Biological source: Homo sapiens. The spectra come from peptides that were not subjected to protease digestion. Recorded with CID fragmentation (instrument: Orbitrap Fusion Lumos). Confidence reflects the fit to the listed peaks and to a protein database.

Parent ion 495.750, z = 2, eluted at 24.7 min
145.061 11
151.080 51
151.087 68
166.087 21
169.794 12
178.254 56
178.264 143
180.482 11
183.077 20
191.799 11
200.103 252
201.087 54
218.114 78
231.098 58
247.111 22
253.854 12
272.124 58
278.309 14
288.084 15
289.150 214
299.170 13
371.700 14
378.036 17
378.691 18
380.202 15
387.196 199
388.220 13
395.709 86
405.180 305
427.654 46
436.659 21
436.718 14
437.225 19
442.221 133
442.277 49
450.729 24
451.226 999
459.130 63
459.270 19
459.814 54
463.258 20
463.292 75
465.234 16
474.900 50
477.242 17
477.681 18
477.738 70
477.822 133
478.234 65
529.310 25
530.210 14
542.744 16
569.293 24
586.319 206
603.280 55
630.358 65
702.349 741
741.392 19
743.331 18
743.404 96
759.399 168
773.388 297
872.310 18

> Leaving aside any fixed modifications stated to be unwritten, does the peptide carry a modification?
Yes, modified as follows: oxidation on M3.

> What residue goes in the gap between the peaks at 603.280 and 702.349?
The gap equals 99.069 and corresponds to valine (V), which has a residue mass of 99.068.

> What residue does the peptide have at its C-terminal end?
Alanine, symbol A.

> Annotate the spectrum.
218.114 y2 +QA
289.150 y3 +A
388.220 y4 +V
586.319 y6 +PT
405.180 b3 +KEM(ox)
603.280 b5 +PT
702.349 b6 +V
773.388 b7 +A
387.196 b7²⁺
451.226 b8²⁺ +Q
200.103 y2-H2O
201.087 y2-NH3
272.124 y3-NH3
569.293 y6-NH3
442.221 b8-H2O²⁺
299.170 internal VAQ

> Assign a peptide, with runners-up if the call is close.
KEM(ox)PTVAQA
How sure: confident

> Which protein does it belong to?
Ras-like protein family member 12 (RASL12, Q9NYN1), residues 230 to 238.